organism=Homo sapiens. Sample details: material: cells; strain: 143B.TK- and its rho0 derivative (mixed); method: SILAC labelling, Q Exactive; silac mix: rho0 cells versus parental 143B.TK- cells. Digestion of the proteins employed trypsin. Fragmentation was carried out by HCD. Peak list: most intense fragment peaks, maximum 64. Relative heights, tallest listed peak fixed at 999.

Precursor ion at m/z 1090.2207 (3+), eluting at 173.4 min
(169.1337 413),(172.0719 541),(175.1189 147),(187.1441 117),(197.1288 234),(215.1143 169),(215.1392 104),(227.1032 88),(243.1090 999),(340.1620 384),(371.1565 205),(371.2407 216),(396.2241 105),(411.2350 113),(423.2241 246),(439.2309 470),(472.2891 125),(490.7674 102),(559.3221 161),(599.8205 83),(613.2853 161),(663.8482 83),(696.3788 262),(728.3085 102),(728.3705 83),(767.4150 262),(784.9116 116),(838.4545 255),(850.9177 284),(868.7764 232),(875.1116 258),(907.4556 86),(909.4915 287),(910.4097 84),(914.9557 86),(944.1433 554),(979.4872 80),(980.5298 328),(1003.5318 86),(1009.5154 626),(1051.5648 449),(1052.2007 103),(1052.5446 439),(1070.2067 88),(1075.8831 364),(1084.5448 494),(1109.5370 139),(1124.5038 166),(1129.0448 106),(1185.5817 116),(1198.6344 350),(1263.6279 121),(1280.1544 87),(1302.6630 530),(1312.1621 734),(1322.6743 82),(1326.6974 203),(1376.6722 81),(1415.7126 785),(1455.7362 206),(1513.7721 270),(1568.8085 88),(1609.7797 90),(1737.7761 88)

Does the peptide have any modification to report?
Yes. The peptide carries the following: carbamylation on the N-terminus.

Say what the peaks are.
175.1189 = y1 +R | 371.2407 = y3 +PV | 472.2891 = y4 +T | 559.3221 = y5 +S | 696.3788 = y6 +H | 767.4150 = y7 +A | 838.4545 = y8 +A | 909.4915 = y9 +A | 980.5298 = y10 +A | 490.7674 = y10²⁺ | 1051.5648 = y11 +A | 1198.6344 = y12 +F | 599.8205 = y12²⁺ | 1326.6974 = y13 +Q | 663.8482 = y13²⁺ | 1455.7362 = y14 +E | 728.3705 = y14²⁺ | 1568.8085 = y15 +L | 784.9116 = y15²⁺ | 1302.6630 = y24²⁺ | 1415.7126 = y26²⁺ +PE | 1513.7721 = y28²⁺ +PV | 1009.5154 = y28³⁺ | 1052.2007 = y30³⁺ +GA | 172.0719 = b2 +(carb)-AG | 243.1090 = b3 +A | 340.1620 = b4 +P | 439.2309 = b5 +V | 850.9177 = b16²⁺ | 907.4556 = b17²⁺ +L | 1109.5370 = b20²⁺ +EQF | 215.1143 = a3 | 411.2350 = a5 | 1084.5448 = p-NH3³⁺ | 169.1337 = internal PV-CO | 197.1288 = internal PV | 227.1032 = internal PE | 423.2241 = internal PVPE

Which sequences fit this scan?
(carb)-AGAPVPEPPKEEQQQALEQFAAAAAHSTPVR
Estimated confidence: very high, 99%